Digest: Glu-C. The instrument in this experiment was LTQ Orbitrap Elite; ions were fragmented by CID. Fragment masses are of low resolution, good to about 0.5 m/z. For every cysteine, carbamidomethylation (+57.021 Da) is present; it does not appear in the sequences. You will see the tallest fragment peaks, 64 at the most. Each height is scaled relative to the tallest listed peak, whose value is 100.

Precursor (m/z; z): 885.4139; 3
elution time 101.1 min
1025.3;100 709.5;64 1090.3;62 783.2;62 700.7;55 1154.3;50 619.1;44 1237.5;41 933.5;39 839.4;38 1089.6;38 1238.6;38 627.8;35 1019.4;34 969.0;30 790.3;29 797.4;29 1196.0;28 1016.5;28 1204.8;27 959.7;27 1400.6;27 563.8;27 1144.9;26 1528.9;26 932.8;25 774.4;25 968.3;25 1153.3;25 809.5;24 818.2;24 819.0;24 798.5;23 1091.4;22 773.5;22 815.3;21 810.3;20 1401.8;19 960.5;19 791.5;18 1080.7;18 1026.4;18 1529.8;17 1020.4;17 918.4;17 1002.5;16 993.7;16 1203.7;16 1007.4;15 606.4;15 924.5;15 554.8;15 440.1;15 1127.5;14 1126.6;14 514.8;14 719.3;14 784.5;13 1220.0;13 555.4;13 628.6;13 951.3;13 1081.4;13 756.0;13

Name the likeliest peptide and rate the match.
* QLTKDNDPDVQYFATQALEQTND, confident, 99%

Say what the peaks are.
719.3 y6; 790.3 y7; 918.4 y8; 1019.4 y9; 1090.3 y10; 1237.5 y11; 1400.6 y12; 815.3 b7; 1126.6 b10; 563.8 b10²⁺; 627.8 b11²⁺; 709.5 b12²⁺; 783.2 b13²⁺; 818.2 b14²⁺; 932.8 b16²⁺; 968.3 b17²⁺; 1025.3 b18²⁺; 1089.6 b19²⁺; 797.4 b7-H2O; 809.5 b14-H2O²⁺; 959.7 b17-H2O²⁺; 791.5 y7 13C; 1020.4 y9 13C; 1091.4 y10 13C; 1238.6 y11 13C; 1401.8 y12 13C

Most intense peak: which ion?
The peak at m/z 1025.3 belongs to b18²⁺, i.e. the first 18 residues (QLTKDNDPDVQYFATQAL), charge 2+.

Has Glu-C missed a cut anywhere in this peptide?
1; cleavage was missed after E19.

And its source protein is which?
Protein phosphatase PP2A regulatory subunit A (paa1, Q9UT08), residues 568 to 590.

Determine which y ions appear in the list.
y6, y7, y8, y9, y10, y11 and y12.